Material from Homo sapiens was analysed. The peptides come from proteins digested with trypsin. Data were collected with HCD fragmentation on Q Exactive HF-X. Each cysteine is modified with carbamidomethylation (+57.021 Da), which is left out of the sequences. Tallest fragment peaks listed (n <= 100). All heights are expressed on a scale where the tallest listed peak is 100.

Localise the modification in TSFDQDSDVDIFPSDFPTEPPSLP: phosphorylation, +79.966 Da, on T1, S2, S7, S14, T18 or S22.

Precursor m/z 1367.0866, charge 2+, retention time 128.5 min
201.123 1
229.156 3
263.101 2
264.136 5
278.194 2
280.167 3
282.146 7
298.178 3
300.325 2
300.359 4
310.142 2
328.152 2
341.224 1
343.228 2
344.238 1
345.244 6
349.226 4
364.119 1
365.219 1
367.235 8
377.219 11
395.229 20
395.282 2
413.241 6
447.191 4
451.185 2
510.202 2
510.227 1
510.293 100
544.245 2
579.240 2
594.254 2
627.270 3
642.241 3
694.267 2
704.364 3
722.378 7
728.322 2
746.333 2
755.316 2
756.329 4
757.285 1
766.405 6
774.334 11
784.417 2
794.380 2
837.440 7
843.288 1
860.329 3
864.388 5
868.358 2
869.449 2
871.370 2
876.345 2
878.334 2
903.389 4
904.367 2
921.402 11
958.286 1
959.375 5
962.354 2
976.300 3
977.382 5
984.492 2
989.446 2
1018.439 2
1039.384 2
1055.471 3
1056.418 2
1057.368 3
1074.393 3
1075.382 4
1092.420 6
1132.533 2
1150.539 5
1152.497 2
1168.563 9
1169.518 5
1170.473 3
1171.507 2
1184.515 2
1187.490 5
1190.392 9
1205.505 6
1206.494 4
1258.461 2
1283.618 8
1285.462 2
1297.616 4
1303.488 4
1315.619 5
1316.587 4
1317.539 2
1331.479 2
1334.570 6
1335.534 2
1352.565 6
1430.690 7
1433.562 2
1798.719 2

The residue carrying it is S7: TSFDQDS[Phospho]DVDIFPSDFPTEPPSLP. Take b4 at 451.185, b5 at 579.240 and b6 at 694.267: this evidence fits S7 and not S2. S7 accounts for b4 at 451.185, b5 at 579.240 and b6 at 694.267, which T1 cannot do. b10 at 1190.392, y12 at 1283.618 and y13 at 1430.690 can be matched with the modification on S7, but not with it on S14.

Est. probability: 0.99
Peak labels:
229.156	y2
413.241	y4
510.293	y5
837.440	y8
984.492	y9
1283.618	y12
1430.690	y13
451.185	b4
579.240	b5
694.267	b6
976.300	b8
1075.382	b9
1190.392	b10
1303.488	b11
298.178	y3-H2O
395.229	y4-H2O
722.378	y7-H2O
1168.563	y11-H2O
958.286	b8-H2O
977.382	b9-H3PO4
1057.368	b9-H2O
1092.420	b10-H3PO4
1205.505	b11-H3PO4
1285.462	b11-H2O
1352.565	b12-H3PO4
1798.719	b16-H3PO4
201.123	internal-SL
263.101	internal-FD
264.136	internal-PPS-H2O
282.146	internal-PPS
310.142	internal-PTE-H2O
328.152	internal-PTE
447.191	internal-FPSD
544.245	internal-PSDFP